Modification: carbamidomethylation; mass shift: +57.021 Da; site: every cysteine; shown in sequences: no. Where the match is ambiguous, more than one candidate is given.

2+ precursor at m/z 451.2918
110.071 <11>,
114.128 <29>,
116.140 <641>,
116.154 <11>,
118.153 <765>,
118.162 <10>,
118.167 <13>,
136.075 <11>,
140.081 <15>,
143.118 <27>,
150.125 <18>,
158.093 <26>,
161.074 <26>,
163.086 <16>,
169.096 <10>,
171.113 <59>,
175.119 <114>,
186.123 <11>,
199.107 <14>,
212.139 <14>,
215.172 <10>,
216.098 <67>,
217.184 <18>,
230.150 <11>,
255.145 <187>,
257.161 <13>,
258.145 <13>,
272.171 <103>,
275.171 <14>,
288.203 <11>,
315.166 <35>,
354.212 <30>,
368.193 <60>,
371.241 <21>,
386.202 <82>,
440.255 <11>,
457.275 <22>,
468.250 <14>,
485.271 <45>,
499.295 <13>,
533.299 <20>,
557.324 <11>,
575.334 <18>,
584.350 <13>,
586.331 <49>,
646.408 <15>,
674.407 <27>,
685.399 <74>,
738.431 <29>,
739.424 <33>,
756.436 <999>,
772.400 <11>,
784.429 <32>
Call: [Dimethyl:2H(4)]-LAVSQVPR
Match confidence: highly likely
Other candidates: none
PTMs: a deuterated dimethyl label on the N-terminus | Calculated monoisotopic mass: 900.5695 Da | Precursor mass error: -0.5 ppm | Intensity explained: 69% | Bond coverage: 7 of 7 | From protein: Transketolase (Tkt, P40142) | Protein positions: 587-594 | Species: Mus musculus | Neutral mass: 900.569 Da
Peak annotations:
110.071 <11> [n/a],
114.128 <29> [n/a],
116.140 <641> [n/a],
116.154 <11> [n/a],
118.153 <765> [a1],
118.162 <10> [n/a],
118.167 <13> [n/a],
136.075 <11> [n/a],
140.081 <15> [n/a],
143.118 <27> [int(AV-28)],
150.125 <18> [n/a],
158.093 <26> [y1-17],
161.074 <26> [n/a],
163.086 <16> [n/a],
169.096 <10> [n/a],
171.113 <59> [int(AV)],
175.119 <114> [y1],
186.123 <11> [n/a],
199.107 <14> [n/a],
212.139 <14> [n/a],
215.172 <10> [n/a],
216.098 <67> [int(SQ)],
217.184 <18> [b2],
230.150 <11> [n/a],
255.145 <187> [y2-17],
257.161 <13> [n/a],
258.145 <13> [int(AVS)],
272.171 <103> [y2],
275.171 <14> [n/a],
288.203 <11> [n/a],
315.166 <35> [int(VSQ)],
354.212 <30> [y3-17],
368.193 <60> [n/a],
371.241 <21> [y3],
386.202 <82> [int(AVSQ)],
440.255 <11> [n/a],
457.275 <22> [n/a],
468.250 <14> [n/a],
485.271 <45> [n/a],
499.295 <13> [y4],
533.299 <20> [n/a],
557.324 <11> [n/a],
575.334 <18> [n/a],
584.350 <13> [n/a],
586.331 <49> [y5],
646.408 <15> [n/a],
674.407 <27> [n/a],
685.399 <74> [y6],
738.431 <29> [y7-18],
739.424 <33> [n/a],
756.436 <999> [y7],
772.400 <11> [n/a],
784.429 <32> [n/a]

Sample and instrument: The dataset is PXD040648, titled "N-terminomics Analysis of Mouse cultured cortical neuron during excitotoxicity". The origin of the sample is Mus musculus. The sample: strain: C57BL/6; material: primary cortical neurons (embryonic, 7 days in vitro); medium: neurobasal medium with B27; extract: N-terminal peptide enrichment (TAILS); fraction: fraction 2. Protease used: trypsin. Fragmentation: HCD; instrument: LTQ Orbitrap.